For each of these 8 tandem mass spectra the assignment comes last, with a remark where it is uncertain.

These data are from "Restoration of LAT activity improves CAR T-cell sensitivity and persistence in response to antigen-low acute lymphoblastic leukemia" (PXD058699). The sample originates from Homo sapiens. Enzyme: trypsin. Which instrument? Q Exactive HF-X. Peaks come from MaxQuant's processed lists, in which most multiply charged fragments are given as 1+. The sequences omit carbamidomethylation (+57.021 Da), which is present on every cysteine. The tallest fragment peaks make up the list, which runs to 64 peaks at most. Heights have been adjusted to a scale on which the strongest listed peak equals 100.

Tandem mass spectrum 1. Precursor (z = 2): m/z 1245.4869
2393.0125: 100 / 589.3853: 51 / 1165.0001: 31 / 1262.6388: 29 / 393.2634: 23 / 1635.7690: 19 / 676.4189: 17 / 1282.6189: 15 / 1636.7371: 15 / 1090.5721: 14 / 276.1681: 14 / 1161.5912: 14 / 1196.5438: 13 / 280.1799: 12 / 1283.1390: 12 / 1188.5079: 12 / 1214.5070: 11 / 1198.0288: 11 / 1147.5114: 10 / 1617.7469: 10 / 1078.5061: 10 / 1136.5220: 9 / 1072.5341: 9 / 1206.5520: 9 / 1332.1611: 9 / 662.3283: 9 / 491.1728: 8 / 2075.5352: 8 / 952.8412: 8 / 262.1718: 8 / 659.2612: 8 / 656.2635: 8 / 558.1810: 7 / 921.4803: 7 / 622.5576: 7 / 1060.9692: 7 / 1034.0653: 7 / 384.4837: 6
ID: SSSNDS(+79.97)VDEETAES(+79.97)DTSPVLEK(+4.03), 60%; SSSNDS(+79.97)VDEETAESDT(+79.97)SPVLEK(+4.03), 10%; SSSNDS(+79.97)VDEETAESDTS(+79.97)PVLEK(+4.03), 5%
Fragment annotation, taking the likeliest candidate: 262.1718 (y2-H2O) | 280.1799 (y2) | 393.2634 (y3) | 491.1728 (b5) | 589.3853 (y5) | 659.2612 (b7-H3PO4) | 676.4189 (y6) | 1161.5912 (y11-H3PO4) | 1262.6388 (y12-H3PO4)

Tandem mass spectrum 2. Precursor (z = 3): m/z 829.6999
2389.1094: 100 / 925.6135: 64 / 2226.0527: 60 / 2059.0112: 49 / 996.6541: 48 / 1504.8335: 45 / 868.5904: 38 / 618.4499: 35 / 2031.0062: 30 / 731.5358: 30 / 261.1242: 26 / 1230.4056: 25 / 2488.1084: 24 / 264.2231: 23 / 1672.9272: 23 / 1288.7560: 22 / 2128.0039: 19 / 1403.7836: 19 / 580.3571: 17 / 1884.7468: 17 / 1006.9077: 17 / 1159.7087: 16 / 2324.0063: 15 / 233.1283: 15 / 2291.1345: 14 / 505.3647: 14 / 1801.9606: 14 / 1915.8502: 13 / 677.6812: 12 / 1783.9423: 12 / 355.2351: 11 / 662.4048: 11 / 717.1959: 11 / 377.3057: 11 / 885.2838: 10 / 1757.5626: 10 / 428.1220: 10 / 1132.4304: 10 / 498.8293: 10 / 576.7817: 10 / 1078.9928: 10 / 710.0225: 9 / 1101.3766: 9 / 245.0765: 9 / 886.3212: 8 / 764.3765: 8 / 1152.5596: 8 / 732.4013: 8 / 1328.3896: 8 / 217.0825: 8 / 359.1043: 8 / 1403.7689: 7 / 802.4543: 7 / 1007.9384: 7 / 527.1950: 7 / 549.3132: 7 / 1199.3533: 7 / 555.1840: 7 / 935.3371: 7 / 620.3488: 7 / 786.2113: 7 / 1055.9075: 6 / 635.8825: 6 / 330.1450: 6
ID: YPS(+79.97)CES(+79.97)VTDEYAGHLIQILK(+4.03), 98%
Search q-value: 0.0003
Fragment annotation: 217.0825 (int(TD)) | 233.1283 (a2) | 245.0765 (int(DE)) | 261.1242 (b2) | 264.2231 (y2) | 330.1450 (b3-H3PO4) | 355.2351 (int(LIQ)) | 377.3057 (y3) | 428.1220 (b3) | 498.8293 (y9²⁺) | 505.3647 (y4) | 580.3571 (y10²⁺) | 618.4499 (y5) | 635.8825 (y11-H2O²⁺) | 717.1959 (b5) | 731.5358 (y6) | 786.2113 (b6-H3PO4) | 802.4543 (y14²⁺) | 868.5904 (y7) | 885.2838 (b7-H3PO4) | 925.6135 (y8) | 935.3371 (b15²⁺) | 996.6541 (y9) | 1006.9077 (b17-H3PO4²⁺) | 1055.9075 (b17²⁺) | 1159.7087 (y10) | 1199.3533 (b9) | 1230.4056 (b10-H3PO4) | 1288.7560 (y11) | 1328.3896 (b10) | 1403.7836 (y12) | 1504.8335 (y13) | 1672.9272 (y15-H3PO4) | 1801.9606 (y16-H3PO4) | 1884.7468 (b16-H3PO4) | 2226.0527 (y19-H3PO4) | 2324.0063 (y19)

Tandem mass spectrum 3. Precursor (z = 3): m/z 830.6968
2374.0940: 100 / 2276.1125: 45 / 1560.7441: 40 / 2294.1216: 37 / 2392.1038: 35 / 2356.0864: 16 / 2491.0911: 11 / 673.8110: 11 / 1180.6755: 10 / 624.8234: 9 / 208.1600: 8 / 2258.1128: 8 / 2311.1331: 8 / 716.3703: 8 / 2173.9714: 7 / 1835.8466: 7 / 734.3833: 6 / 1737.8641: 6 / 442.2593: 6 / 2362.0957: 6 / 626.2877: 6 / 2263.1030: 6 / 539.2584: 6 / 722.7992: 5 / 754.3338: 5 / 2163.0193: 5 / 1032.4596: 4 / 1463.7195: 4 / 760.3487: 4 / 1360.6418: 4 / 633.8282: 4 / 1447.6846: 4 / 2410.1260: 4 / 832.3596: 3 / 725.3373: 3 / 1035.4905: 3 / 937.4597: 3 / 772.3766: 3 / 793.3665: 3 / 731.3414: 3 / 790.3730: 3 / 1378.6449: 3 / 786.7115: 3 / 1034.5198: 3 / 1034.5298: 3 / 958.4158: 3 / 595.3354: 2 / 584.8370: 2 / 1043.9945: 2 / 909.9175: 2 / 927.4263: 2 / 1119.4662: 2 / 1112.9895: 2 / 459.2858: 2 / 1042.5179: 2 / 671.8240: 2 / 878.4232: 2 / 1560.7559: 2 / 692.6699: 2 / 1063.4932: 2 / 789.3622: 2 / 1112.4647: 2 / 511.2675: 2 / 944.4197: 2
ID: LSGGSHSYGGESPR(+6.02)LS(+79.97)PCSS(+79.97)IGK(+4.03), 40%; LSGGSHSYGGESPR(+6.02)LS(+79.97)PCS(+79.97)SIGK(+4.03), 40%
Fragment annotation, taking the likeliest candidate: 208.1600 (y2) | 511.2675 (a6) | 539.2584 (b6) | 626.2877 (b7) | 734.3833 (y7-H3PO4) | 789.3622 (b8) | 832.3596 (y7) | 927.4263 (y17-H3PO4²⁺) | 958.4158 (b18²⁺) | 1119.4662 (b12) | 1360.6418 (b14-H2O) | 1378.6449 (b14) | 1560.7441 (b16-H3PO4)

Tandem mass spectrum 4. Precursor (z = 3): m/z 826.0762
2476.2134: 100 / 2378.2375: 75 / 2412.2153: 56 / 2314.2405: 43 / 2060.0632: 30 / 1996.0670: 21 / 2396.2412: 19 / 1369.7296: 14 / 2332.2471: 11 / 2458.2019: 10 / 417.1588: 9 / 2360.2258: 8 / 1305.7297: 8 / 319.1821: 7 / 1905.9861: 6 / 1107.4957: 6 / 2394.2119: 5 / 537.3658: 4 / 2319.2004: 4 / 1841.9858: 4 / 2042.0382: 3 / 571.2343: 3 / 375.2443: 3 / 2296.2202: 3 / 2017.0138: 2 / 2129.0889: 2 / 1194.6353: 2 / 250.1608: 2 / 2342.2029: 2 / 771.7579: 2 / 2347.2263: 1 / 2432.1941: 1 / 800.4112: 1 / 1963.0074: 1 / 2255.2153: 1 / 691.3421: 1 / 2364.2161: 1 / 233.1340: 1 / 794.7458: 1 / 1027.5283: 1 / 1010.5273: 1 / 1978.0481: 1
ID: SR(+6.02)S(+79.97)PGPPQVDGTPTM(+15.99)SLER(+6.02)PPR(+6.02), 90%
Fragment annotation: 233.1340 (b2-NH3) | 250.1608 (b2) | 319.1821 (b3-H3PO4) | 375.2443 (y3) | 417.1588 (b3) | 537.3658 (y4) | 571.2343 (b5) | 1107.4957 (b10) | 1194.6353 (y10-NH3) | 1305.7297 (y12-CH4SO) | 1369.7296 (y12) | 1841.9858 (y17-CH4SO) | 1905.9861 (y17) | 1963.0074 (y18) | 1996.0670 (y19-CH4SO) | 2042.0382 (y19-H2O) | 2060.0632 (y19) | 2129.0889 (y20-H3PO4) | 2476.2134 (parent)

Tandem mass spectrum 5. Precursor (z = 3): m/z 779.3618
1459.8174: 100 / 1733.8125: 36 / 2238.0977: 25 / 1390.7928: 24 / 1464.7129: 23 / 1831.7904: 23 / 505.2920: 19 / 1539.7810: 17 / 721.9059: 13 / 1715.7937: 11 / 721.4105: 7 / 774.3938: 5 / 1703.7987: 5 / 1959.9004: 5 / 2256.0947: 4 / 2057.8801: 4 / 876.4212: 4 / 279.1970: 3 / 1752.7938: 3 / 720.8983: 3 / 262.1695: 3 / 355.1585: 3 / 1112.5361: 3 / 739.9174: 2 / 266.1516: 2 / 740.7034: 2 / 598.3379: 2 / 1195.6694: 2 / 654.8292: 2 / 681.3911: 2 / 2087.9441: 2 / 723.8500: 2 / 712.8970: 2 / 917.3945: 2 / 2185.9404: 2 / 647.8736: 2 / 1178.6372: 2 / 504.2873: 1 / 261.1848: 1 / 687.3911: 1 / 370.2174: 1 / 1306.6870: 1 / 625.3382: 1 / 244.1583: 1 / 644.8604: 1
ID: GDR(+6.02)EEEVER(+6.02)PVSS(+79.97)PGDPEQK(+4.03), 70%; GDR(+6.02)EEEVER(+6.02)PVS(+79.97)SPGDPEQK(+4.03), 15%
Fragment annotation, taking the likeliest candidate: 261.1848 (y2-H2O) | 262.1695 (y2-NH3) | 279.1970 (y2) | 355.1585 (int(PEQ)) | 505.2920 (y4) | 654.8292 (b11²⁺) | 774.3938 (y7) | 1112.5361 (b9) | 1464.7129 (b13-H3PO4) | 1733.8125 (b16-H3PO4) | 1831.7904 (b16) | 1959.9004 (b18-H3PO4) | 2057.8801 (b18) | 2185.9404 (b19)

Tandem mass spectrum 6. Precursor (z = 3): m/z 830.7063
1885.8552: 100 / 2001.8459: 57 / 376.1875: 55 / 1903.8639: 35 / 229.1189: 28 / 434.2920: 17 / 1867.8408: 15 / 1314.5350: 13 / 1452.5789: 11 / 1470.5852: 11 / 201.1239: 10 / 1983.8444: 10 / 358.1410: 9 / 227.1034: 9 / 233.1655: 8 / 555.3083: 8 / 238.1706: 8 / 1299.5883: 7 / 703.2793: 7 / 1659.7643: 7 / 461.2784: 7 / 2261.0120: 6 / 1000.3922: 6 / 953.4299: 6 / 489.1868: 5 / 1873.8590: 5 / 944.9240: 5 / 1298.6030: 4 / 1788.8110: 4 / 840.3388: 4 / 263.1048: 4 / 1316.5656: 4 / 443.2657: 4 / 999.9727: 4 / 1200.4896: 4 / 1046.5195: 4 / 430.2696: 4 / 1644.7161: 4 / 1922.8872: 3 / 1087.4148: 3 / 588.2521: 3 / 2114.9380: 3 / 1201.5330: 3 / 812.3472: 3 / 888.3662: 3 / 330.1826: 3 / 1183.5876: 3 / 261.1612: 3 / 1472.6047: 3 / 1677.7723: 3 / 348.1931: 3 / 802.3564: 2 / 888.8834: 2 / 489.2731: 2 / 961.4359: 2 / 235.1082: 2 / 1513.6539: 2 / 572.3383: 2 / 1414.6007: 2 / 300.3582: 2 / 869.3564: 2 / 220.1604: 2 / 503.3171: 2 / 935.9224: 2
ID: LDFLPEMMVDHCSLNSS(+79.97)PVSK(+4.03), 85%; LDFLPEMMVDHCSLNS(+79.97)SPVSK(+4.03), 10%
Fragment annotation, taking the likeliest candidate: 201.1239 (a2) | 220.1604 (y2-H2O) | 227.1034 (int(PE)) | 229.1189 (b2) | 233.1655 (int(FL-CO)) | 235.1082 (int(DF-CO)) | 238.1706 (y2) | 261.1612 (int(FL)) | 263.1048 (int(DF)) | 348.1931 (a3) | 358.1410 (int(PEM)) | 376.1875 (b3) | 434.2920 (y4) | 461.2784 (a4) | 489.1868 (int(PEMM)) | 489.2731 (b4) | 503.3171 (y5-H3PO4) | 588.2521 (int(PEMMV)) | 703.2793 (int(PEMMVD)) | 802.3564 (y7) | 888.3662 (y15²⁺) | 1299.5883 (y11) | 1414.6007 (y12) | 1513.6539 (y13) | 1644.7161 (y14) | 1677.7723 (y15-H3PO4) | 1903.8639 (y17-H3PO4) | 1983.8444 (y17-H2O) | 2001.8459 (y17) | 2114.9380 (y18)

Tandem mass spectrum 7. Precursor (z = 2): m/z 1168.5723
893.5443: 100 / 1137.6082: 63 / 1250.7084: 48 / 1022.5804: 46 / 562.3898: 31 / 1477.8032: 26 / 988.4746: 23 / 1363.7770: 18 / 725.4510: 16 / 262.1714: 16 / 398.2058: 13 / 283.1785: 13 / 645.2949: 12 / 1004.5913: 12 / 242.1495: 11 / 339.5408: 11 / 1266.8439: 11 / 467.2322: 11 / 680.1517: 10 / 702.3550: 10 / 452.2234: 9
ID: SLS(+79.97)QSFENLLDEPAYGLIQK(+4.03), 40%; SLSQS(+79.97)FENLLDEPAYGLIQK(+4.03), 25%; S(+79.97)LSQSFENLLDEPAYGLIQK(+4.03), 25%
Fragment annotation, taking the likeliest candidate: 242.1495 (int(IQ)) | 262.1714 (y2-NH3) | 398.2058 (b4-H3PO4) | 562.3898 (y5) | 725.4510 (y6) | 893.5443 (y8) | 988.4746 (b9-H3PO4) | 1004.5913 (y9-H2O) | 1022.5804 (y9) | 1137.6082 (y10) | 1250.7084 (y11) | 1363.7770 (y12) | 1477.8032 (y13)

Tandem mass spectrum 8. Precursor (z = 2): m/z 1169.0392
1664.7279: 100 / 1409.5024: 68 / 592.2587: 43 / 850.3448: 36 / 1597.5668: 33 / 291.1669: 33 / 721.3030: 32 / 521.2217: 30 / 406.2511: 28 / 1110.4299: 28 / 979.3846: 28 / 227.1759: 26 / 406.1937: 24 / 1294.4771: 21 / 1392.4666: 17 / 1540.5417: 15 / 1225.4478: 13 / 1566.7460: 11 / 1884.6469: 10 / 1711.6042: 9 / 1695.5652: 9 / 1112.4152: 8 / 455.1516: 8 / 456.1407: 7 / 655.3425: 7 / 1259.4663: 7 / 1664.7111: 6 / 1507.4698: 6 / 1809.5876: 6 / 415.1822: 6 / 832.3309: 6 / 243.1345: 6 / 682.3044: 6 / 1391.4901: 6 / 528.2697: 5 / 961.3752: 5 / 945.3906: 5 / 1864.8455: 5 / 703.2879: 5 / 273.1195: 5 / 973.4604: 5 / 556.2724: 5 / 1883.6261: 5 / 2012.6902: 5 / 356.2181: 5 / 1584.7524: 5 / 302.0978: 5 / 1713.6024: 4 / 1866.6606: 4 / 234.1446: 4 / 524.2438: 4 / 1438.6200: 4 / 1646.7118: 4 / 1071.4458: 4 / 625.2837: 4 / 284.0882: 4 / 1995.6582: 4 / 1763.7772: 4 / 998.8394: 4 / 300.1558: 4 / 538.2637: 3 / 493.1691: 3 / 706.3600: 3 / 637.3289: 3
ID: SGQSLTVPESTYTS(+79.97)IQGDPQR(+6.02), 30%; SGQSLTVPESTY(+79.97)TSIQGDPQR(+6.02), 20%; SGQSLTVPESTYT(+79.97)SIQGDPQR(+6.02), 10%
Fragment annotation, taking the likeliest candidate: 273.1195 (b3) | 406.2511 (y3) | 415.1822 (int(PEST)) | 556.2724 (b6-H2O) | 655.3425 (b7-H2O) | 706.3600 (y6) | 1438.6200 (y12) | 1566.7460 (y14-H3PO4) | 1646.7118 (y14-H2O) | 1664.7279 (y14) | 1864.8455 (y16)